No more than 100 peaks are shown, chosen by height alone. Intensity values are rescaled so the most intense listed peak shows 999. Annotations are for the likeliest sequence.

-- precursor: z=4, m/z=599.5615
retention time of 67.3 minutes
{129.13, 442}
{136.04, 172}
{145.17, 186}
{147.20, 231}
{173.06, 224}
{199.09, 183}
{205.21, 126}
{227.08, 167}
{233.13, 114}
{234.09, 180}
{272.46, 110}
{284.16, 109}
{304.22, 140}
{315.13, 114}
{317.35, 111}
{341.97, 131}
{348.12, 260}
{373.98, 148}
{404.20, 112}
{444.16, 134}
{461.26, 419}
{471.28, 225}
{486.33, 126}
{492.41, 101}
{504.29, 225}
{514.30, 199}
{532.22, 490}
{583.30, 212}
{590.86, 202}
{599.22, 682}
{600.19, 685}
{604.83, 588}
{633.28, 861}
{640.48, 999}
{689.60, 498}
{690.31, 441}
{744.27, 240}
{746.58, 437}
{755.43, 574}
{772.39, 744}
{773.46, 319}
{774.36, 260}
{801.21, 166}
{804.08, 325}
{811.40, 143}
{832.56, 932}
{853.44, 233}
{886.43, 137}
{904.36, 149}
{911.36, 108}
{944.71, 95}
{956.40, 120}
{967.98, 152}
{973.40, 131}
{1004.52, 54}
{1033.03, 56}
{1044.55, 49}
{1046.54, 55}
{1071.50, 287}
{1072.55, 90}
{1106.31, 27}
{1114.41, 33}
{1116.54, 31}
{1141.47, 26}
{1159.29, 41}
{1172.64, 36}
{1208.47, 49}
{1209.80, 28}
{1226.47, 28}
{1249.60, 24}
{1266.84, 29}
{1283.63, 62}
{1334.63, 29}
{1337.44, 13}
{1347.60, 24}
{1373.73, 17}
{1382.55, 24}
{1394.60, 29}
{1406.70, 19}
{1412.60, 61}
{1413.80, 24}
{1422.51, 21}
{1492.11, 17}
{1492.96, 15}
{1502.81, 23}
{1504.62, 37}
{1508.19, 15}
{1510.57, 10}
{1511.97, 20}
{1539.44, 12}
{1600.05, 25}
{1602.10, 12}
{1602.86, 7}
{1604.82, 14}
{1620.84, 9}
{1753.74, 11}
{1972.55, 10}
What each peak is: y1-H2O+ at 129.13; y1+ at 147.20; b2-H2O+ at 199.09; y2+ at 234.09; y6++ at 317.35; y3+ at 348.12; b8++ or y4-NH3+ at 444.16; y4+ at 461.26; y5-H2O+ at 514.30; y5+ at 532.22; b11++ at 604.83; y6+ at 633.28; b12++ at 640.48; b13++ at 690.31; b14++ at 746.58; y8-NH3+ at 772.39; y8-NH3+ M+1 at 773.46; b15++ at 804.08; b16++ at 832.56; y9-H2O+ at 886.43; y9+ at 904.36; y18-H2O++ or y18-NH3++ at 911.36; b19++ at 967.98; b10+ at 1071.50; b10+ M+1 at 1072.55; y11+ at 1116.54; b11+ at 1208.47
Hits:
#1 DTRPSSENLAHAVIDGVTALNSK, very strong, 99%
Mods: none | Calculated mass: 2394.2139 Da | Precursor mass error: +1.2 ppm | Intensity explained: 54% | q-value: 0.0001

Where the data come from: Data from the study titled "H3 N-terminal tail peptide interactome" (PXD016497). The analysed material came from Xenopus laevis. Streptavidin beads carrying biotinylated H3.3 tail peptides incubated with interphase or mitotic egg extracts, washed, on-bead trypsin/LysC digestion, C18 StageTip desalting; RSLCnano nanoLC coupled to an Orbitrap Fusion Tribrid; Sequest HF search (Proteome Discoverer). Sample details: material: egg extract; extract: biotinylated H3.3 N-terminal tail peptide pull-down, streptavidin beads. Proteolytic enzyme: trypsin. Fragmentation type: HCD. Fragment m/z values are accurate only to about 0.5.